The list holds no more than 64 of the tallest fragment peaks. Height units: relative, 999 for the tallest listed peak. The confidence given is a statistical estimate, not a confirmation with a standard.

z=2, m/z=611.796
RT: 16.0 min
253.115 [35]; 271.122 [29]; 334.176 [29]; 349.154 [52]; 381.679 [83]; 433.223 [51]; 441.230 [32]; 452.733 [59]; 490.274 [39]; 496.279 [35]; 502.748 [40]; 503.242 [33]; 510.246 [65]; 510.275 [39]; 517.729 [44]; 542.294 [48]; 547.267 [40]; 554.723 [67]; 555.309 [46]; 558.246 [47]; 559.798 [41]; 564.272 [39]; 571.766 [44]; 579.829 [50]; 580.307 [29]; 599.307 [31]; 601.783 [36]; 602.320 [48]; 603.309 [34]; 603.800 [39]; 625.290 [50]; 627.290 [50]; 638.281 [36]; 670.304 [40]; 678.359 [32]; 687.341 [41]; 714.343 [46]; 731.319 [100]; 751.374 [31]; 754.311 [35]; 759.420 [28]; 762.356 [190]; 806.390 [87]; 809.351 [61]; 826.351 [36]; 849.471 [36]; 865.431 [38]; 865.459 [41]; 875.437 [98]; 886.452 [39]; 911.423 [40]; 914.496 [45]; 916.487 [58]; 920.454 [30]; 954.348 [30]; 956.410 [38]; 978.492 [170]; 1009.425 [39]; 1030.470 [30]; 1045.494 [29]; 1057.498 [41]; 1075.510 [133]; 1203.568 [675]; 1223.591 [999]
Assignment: FAELHDTSFR, high
Chemical formula: C55H79N15O17; Theoretical neutral mass: 1221.5778 Da; Neutral mass: 1221.577 Da; Order taken from the database: T7-R10
Matched peaks: 510.275 y4; 625.290 y5; 762.356 y6; 381.679 y6++; 875.437 y7; 502.748 y8++; 1075.510 y9; 1057.498 y9-H2O; 1030.470 b9-H2O

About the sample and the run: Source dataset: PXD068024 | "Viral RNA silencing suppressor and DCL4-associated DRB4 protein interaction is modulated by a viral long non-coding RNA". In terms of species, the sample is from Nicotiana benthamiana. The protease used was trypsin.